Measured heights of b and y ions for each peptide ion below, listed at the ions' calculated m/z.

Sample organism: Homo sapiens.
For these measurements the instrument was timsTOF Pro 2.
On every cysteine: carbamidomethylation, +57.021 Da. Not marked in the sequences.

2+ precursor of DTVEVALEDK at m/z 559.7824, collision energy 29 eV
262.140(0.24) "y(2)"
316.150(0.11) "b(3)"
391.182(0.14) "y(3)"
445.193(0.05) "b(4)"
504.266(0.15) "y(4)"
544.261(0.12) "b(5)"
575.304(0.25) "y(5)"
674.372(0.92) "y(6)"
728.383(0.06) "b(7)"
803.415(1.00) "y(7)"
857.425(0.03) "b(8)"
902.483(0.40) "y(8)"
1003.531(0.08) "y(9)"

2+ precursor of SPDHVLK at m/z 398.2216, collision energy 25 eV
260.197(0.60) "y(2)"
300.119(0.37) "b(3)"
359.265(0.44) "y(3)"
437.178(0.28) "b(4)"
496.324(0.33) "y(4)"
536.246(0.64) "b(5)"
611.351(1.00) "y(5)"
649.330(0.44) "b(6)"
708.404(0.76) "y(6)"

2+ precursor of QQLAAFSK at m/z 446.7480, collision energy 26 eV
234.145(0.19) "y(2)"
381.213(0.36) "y(3)"
452.250(0.52) "y(4)"
523.287(1.00) "y(5)"
636.372(0.07) "y(6)"
746.383(0.35) "b(7)"
764.430(0.36) "y(7)"

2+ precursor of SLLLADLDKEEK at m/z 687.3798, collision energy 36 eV
201.123(0.93) "b(2)"
276.155(0.29) "y(2)"
314.207(0.67) "b(3)"
427.292(0.44) "b(4)"
498.329(0.70) "b(5)"
533.293(0.09) "y(4)"
613.356(0.28) "b(6)"
648.320(0.81) "y(5)"
761.404(0.32) "y(6)"
841.467(0.62) "b(8)"
876.431(0.92) "y(7)"
947.468(0.79) "y(8)"
1060.552(1.00) "y(9)"
1098.604(0.36) "b(10)"
1173.636(0.40) "y(10)"
1227.647(0.41) "b(11)"

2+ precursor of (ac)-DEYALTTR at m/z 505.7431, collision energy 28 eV
276.167(0.27) "y(2)"
377.214(1.00) "y(3)"
490.298(0.90) "y(4)"
521.188(0.26) "b(4)"
735.320(0.26) "b(6)"

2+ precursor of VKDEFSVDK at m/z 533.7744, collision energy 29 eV
228.171(0.08) "b(2)"
262.140(0.08) "y(2)"
343.198(0.07) "b(3)"
361.208(0.05) "y(3)"
448.240(0.09) "y(4)"
472.240(0.05) "b(4)"
595.309(0.13) "y(5)"
619.309(0.04) "b(5)"
706.341(0.06) "b(6)"
724.351(0.18) "y(6)"
805.409(0.10) "b(7)"
839.378(1.00) "y(7)"
920.436(0.07) "b(8)"
967.473(0.10) "y(8)"

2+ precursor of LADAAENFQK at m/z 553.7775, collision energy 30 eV
275.171(0.18) "y(2)"
300.155(0.31) "b(3)"
371.193(0.27) "b(4)"
422.240(0.27) "y(3)"
442.230(0.18) "b(5)"
536.283(0.31) "y(4)"
665.325(0.42) "y(5)"
685.315(0.15) "b(7)"
736.362(0.91) "y(6)"
807.400(0.53) "y(7)"
832.384(0.08) "b(8)"
922.427(1.00) "y(8)"
960.442(0.10) "b(9)"
993.464(0.53) "y(9)"

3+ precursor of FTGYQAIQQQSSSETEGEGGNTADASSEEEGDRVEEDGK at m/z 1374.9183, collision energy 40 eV
597.267(0.13) "b(5)"
668.304(0.58) "b(6)"
781.388(0.32) "b(7)"
818.850(1.00) "y(15) 2+"
832.416(0.37) "y(7)"
1076.449(0.78) "y(21) 2+"
1284.526(0.29) "y(25) 2+"